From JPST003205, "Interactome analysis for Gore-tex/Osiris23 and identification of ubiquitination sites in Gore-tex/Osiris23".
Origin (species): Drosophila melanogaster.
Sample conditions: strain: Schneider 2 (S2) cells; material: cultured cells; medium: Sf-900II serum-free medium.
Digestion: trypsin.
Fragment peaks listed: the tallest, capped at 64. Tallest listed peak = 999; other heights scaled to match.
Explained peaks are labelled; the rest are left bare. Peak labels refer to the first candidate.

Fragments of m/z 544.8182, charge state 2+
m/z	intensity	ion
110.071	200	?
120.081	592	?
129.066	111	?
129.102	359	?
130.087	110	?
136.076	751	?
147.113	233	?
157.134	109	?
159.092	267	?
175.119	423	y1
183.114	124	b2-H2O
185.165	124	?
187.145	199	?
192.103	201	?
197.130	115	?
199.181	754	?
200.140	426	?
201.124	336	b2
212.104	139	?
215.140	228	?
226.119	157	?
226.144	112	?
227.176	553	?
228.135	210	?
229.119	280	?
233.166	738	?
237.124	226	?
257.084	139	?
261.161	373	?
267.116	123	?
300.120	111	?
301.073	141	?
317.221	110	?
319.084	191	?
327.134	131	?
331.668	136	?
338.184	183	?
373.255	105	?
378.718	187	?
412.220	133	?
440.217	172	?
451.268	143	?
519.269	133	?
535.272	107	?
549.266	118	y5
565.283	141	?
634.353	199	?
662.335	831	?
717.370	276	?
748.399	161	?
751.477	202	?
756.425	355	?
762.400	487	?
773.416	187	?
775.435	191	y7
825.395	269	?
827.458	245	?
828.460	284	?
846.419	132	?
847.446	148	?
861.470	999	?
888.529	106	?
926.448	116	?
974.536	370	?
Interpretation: VTLLIESGTR
Reliability: 0.90
Formula: C47H85N13O16
Monoisotopic mass: 1087.6237 Da
Precursor error: -1.7 ppm
Share of listed intensity explained: 7%
Bonds covered: 4 of 9
Observed mass: 1087.622 Da
Residues whose order the peaks leave open: V1-T2, E6-T9